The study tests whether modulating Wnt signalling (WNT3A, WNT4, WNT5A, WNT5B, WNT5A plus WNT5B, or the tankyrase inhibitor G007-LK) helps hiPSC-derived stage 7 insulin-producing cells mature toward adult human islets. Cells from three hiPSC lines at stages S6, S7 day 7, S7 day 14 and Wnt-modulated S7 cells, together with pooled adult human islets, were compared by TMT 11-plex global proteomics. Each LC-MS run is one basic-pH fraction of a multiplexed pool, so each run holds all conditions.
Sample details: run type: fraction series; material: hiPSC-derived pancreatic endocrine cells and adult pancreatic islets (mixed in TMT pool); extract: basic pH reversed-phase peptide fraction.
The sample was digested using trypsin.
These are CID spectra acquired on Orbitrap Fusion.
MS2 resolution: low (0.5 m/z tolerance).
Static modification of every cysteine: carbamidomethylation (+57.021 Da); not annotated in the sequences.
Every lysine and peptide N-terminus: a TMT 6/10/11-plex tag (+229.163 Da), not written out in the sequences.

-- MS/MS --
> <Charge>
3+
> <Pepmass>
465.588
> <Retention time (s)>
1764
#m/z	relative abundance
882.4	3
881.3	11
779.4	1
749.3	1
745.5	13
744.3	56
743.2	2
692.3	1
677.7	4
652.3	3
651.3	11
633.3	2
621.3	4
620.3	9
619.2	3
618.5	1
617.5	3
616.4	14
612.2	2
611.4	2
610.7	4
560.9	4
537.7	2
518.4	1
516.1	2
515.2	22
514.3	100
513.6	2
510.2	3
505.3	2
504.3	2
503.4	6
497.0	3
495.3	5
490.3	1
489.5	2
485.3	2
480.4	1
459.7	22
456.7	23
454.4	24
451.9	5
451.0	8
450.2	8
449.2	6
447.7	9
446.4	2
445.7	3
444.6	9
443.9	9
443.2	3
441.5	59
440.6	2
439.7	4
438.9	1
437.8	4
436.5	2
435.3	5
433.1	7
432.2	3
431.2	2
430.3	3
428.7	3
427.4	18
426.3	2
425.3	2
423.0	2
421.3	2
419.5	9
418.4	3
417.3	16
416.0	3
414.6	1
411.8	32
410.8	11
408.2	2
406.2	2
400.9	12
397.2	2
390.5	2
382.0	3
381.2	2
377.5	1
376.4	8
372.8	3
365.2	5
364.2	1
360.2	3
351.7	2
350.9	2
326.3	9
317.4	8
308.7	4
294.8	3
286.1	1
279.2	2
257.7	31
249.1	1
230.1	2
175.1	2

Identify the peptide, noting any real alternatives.
- WSIQHPGGQR: confident

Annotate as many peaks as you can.
175.1,y1
360.2,y3
417.3,y4
514.3,y5
257.7,y5++
651.3,y6
326.3,y6++
503.4,b2
616.4,b3
744.3,b4
441.5,b5++
459.7,precursor-H2O+++
418.4,y4 isotope
504.3,b2 isotope
515.2,y5 isotope
617.5,b3 isotope
652.3,y6 isotope

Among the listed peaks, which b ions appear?
b2, b3, b4 and b5.

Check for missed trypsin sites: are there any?
No missed cleavages.

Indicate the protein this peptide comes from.
Acyl-CoA 6-desaturase (FADS2, O95864), residues 49 to 58.

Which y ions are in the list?
y1, y3, y4, y5 and y6.